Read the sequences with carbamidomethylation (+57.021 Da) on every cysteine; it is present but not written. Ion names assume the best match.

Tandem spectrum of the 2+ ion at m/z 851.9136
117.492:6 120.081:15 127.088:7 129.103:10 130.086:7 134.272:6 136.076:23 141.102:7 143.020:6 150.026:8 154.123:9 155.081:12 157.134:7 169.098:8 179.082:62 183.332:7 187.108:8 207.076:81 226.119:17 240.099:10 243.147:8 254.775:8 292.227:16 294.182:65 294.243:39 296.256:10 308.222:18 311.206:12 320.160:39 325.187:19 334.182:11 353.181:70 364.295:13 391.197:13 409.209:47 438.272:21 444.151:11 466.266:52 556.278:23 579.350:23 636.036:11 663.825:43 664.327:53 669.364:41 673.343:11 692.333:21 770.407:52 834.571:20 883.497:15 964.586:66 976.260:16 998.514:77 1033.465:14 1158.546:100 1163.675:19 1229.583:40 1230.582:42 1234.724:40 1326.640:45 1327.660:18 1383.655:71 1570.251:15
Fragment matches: {"1158.546": "y9", "207.076": "b1", "998.514": "y8", "1383.655": "y12", "294.182": "y2", "179.082": "a1", "664.327": "y11^2+ isotope", "770.407": "y6", "409.209": "y3", "1326.640": "y11", "663.825": "y11^2+", "1230.582": "y10 isotope", "669.364": "y5", "1229.583": "y10", "320.160": "b2", "556.278": "y4", "136.076": "imm Y", "692.333": "y12^2+", "226.119": "internal GPA", "120.081": "imm F", "883.497": "y7", "391.197": "y3-18", "155.081": "internal GP", "444.151": "internal PACD", "129.103": "y1-18", "169.098": "internal PA", "127.088": "internal GP-28", "130.086": "y1-17", "141.102": "internal PA-28"}
Best match: (carb)-YLGPACDLTLFDFK
Posterior probability: 99%
Elemental formula: C79H115N17O23S
Mass error: +3.2 ppm
Bonds covered: 12 of 13
From protein: Methyl-CpG-binding domain protein 1 (MBD1, Q9UIS9)
Measured neutral mass: 1701.813 Da

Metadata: Species sampled: Homo sapiens. Conditions of this sample: strain: U2OS; treatment: hydroxyurea; time: 24 h; extract: His10-SUMO-2 conjugate purification (denaturing). For digestion, trypsin was used. Method used for fragmentation: HCD.